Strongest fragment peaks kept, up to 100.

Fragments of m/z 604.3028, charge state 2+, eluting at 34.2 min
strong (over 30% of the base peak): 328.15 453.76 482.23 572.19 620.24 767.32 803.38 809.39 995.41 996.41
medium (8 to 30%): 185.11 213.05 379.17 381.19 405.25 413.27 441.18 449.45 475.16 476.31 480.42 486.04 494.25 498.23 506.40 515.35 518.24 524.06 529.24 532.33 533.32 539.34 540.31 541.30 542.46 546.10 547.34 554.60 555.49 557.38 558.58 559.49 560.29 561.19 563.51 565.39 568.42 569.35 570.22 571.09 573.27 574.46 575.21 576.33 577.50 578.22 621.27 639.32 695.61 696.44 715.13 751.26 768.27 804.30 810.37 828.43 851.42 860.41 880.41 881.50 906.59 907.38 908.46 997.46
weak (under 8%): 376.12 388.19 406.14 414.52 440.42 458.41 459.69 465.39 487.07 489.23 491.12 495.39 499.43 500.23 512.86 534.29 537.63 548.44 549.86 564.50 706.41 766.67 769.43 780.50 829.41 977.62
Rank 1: VIDIM[+15.9949]SQGSNK (prob. 0.99)
Calculated monoisotopic mass: 1206.5914 Da
Precursor mass error: -0.3 ppm
Matched intensity: 34%
Bonds covered: 7 of 10
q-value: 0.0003
Source protein: Uncharacterized protein (mhp438, Q600L7)
Species: Mesomycoplasma hyopneumoniae
Residues the ladder does not order: V1-I2, S9-K11
Identified fragments: 185.11 a2, 213.05 b2, 328.15 b3, 388.19 y4-NH3, 405.25 y4, 406.14 y4 isotope, 413.27 a4, 441.18 b4, 489.23 y9-H2O++, 498.23 y9++, 533.32 y5, 534.29 y5 isotope, 620.24 y6, 621.27 y6 isotope, 767.32 y7, 768.27 y7 isotope, 803.38 b7, 804.30 b7 isotope, 860.41 b8, 880.41 y8, 881.50 y8 isotope, 995.41 y9, 996.41 y9 isotope

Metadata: The study covers Mesomycoplasma hyopneumoniae 232 and Mycoplasma feriruminatoris. The sample: strain: 232; material: cells; medium: Hayflick medium without glucose with 0.5% sodium pyruvate; time: 48 h growth. Digestion was done with trypsin. Instrument: LTQ Orbitrap Velos (fragmentation by CID). Expect fragment mass errors of up to 0.5 m/z.